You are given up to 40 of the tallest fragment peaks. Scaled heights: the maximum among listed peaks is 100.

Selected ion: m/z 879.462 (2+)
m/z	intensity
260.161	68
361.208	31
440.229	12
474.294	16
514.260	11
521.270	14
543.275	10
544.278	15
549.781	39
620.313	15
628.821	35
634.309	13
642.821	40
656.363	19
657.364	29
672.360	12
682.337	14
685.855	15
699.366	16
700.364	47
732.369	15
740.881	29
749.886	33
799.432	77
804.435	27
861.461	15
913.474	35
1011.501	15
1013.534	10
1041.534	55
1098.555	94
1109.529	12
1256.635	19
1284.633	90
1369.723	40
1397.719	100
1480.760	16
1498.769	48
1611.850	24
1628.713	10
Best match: RVEESVVNQGWITLQ (high)
PTMs: none
Cleavages seen: 10 of 14
Order not fixed by the main ion series: R1-E4, S5-V6
Fragment ions:
260.161	68	y2
361.208	31	y3
440.229	12	?
474.294	16	y4
514.260	11	b4
521.270	14	b9^2+
543.275	10	?
544.278	15	?
549.781	39	b10^2+
620.313	15	?
628.821	35	?
634.309	13	b11-NH3^2+
642.821	40	b11^2+
656.363	19	?
657.364	29	?
672.360	12	?
682.337	14	?
685.855	15	?
699.366	16	b12^2+
700.364	47	b6
732.369	15	?
740.881	29	b13-H2O^2+
749.886	33	b13^2+
799.432	77	b7
804.435	27	?
861.461	15	?
913.474	35	b8
1011.501	15	?
1013.534	10	a9
1041.534	55	b9
1098.555	94	b10
1109.529	12	?
1256.635	19	a11
1284.633	90	b11
1369.723	40	a12
1397.719	100	b12
1480.760	16	b13-H2O
1498.769	48	b13
1611.850	24	b14
1628.713	10	?

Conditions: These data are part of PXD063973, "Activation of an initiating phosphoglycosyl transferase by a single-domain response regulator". This one is from Myxococcus xanthus DK 1622. Recorded for this sample: strain: DK1622 background; material: cells. Proteolytic enzyme: trypsin. Spectra were acquired by HCD fragmentation; the instrument was Orbitrap Exploris 480.